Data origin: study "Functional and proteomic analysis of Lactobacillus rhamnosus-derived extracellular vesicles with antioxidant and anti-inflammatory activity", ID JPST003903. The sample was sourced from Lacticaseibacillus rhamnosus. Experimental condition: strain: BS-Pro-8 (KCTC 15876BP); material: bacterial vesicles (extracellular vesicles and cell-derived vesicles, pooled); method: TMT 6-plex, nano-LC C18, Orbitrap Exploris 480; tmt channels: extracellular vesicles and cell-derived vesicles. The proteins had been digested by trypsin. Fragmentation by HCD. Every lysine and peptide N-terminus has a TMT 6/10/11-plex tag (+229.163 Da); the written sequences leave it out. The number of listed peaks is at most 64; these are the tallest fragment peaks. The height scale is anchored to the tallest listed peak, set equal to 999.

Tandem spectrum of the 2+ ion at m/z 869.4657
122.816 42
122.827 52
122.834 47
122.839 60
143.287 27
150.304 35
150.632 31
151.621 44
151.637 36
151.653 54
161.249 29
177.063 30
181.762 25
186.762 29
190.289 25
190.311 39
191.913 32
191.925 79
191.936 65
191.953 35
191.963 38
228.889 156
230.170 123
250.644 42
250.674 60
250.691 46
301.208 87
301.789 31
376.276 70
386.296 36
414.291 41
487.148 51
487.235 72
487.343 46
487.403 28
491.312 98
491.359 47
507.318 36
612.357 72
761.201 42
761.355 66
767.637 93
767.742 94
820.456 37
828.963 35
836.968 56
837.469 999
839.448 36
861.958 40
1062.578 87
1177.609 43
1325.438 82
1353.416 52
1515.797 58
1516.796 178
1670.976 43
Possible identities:
- ALM[Oxidation]DELNAQMK (probable)
Modified residues: oxidation on M3; Chemical formula: C68[13C]8H130N16[15N]2O23S2; Calculated monoisotopic mass: 1736.9207 Da; Backbone bonds with an ion: 7 of 10; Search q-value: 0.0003
Labelled peaks: 837.47 -> parent-CH4SO++ | 230.17 -> tag ion | 301.21 -> b1+ | 1062.58 -> y7+ | 612.36 -> b4-CH4SO+ | 376.28 -> y1+ | 1177.61 -> y8+ | 414.29 -> b2+ | 820.46 -> y5+ | 386.30 -> a2+ | 507.32 -> y2+